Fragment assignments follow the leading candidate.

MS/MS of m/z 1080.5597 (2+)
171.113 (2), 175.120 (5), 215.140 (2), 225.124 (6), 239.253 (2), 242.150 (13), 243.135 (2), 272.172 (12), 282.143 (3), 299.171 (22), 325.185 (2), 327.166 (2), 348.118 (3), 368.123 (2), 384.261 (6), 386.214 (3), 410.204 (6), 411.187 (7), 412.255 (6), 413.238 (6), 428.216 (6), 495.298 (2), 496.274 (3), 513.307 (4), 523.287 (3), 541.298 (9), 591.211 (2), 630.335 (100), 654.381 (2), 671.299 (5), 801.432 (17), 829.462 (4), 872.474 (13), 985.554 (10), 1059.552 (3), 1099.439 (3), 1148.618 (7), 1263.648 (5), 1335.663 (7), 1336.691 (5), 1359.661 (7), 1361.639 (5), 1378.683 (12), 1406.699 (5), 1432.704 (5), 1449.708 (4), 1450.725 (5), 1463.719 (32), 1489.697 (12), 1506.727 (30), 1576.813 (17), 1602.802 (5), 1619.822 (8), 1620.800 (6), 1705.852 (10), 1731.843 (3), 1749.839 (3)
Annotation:
y1	175.120
y2	272.172
y3	386.214
y5	630.335
y6	801.432
y7	872.474
y8	985.554
y9	1148.618
y10	1263.648
y11	1378.683
y12	1449.708
y13	1506.727
y14	1619.822
b2	242.150
b3	299.171
b4	412.255
b5	541.298
b6	654.381
b13	1359.661
y11-NH3	1361.639
y13-NH3	1489.697
y14-NH3	1602.802
y15-NH3	1731.843
b2-NH3	225.124
b3-NH3	282.143
b5-H2O	523.287
a4	384.261
GL internal	171.113
LE-CO internal	215.140
LE internal	243.135
GLEL internal	413.238
QGLE internal	428.216
Putative peptide: IQGLELGADDYLAK(+43.01)PFNPR (prob. 0.90)
Modifications: carbamylation on K14
Calculated mass: 2159.1011 Da
Mass error: +1.7 ppm
Explained intensity: 70%
Backbone bonds with an ion: 16 of 18
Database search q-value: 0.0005
Taxon: Pseudomonas aeruginosa
Measured neutral mass: 2159.105 Da

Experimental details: The sample was obtained from Pseudomonas aeruginosa BWHPSA046. Recorded for this sample: strain: PAO1; material: total cell lysate; extract: streptavidin enrichment of desthiobiotin-clicked proteins. The digestion used trypsin. Spectra from Q Exactive Plus. The peak lists were processed by MaxQuant, which moves fragments of known charge to their 1+ m/z.